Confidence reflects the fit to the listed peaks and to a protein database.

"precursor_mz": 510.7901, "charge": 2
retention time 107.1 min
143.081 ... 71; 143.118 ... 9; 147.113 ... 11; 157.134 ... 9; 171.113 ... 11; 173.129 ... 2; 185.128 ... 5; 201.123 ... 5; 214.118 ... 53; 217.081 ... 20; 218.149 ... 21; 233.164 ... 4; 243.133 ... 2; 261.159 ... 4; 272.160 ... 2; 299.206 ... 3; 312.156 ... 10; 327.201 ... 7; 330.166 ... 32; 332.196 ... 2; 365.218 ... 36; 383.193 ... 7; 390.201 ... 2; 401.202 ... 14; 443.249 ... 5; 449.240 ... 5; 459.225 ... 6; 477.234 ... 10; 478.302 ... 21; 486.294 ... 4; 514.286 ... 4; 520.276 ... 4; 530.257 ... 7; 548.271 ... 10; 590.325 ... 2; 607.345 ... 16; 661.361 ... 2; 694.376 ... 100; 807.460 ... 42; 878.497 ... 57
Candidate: [+43.0058]-VAISELFAK
Match probability: 85%
Also possible: other 15%
PTMs: carbamylation on the N-terminus | Mass error: +0.5 ppm | Share of listed intensity explained: 89% | From protein: Nucleolin (Ncl, P13383) | Protein's organism: Rattus norvegicus | Order not fixed by the main ion series: none
Fragment ions: 143.081 -> b1, 147.113 -> y1, 157.134 -> int. AI-CO, 185.128 -> int. AI, 201.123 -> y2-NH3, 214.118 -> b2, 217.081 -> int. SE, 218.149 -> y2, 233.164 -> int. LF-CO, 243.133 -> int. EL, 261.159 -> int. LF, 272.160 -> int. AIS, 299.206 -> a3, 312.156 -> int. ISE-H2O, 327.201 -> b3, 330.166 -> int. ISE, 332.196 -> int. LFA, 365.218 -> y3, 390.201 -> int. ELF, 401.202 -> int. AISE, 443.249 -> int. ISEL, 477.234 -> int. SELF, 478.302 -> y4, 607.345 -> y5, 694.376 -> y6, 807.460 -> y7, 878.497 -> y8

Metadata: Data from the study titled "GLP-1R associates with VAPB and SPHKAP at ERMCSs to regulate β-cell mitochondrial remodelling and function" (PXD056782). Organism of origin: Rattus norvegicus. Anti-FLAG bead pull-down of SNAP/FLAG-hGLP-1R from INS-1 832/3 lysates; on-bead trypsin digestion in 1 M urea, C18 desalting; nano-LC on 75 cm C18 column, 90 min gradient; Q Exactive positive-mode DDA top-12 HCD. Sample conditions: material: beta cell line (insulinoma cells); extract: anti-FLAG co-immunoprecipitate, on-bead tryptic digest. Enzyme used for proteolysis: trypsin. Data were collected with HCD fragmentation on Q Exactive.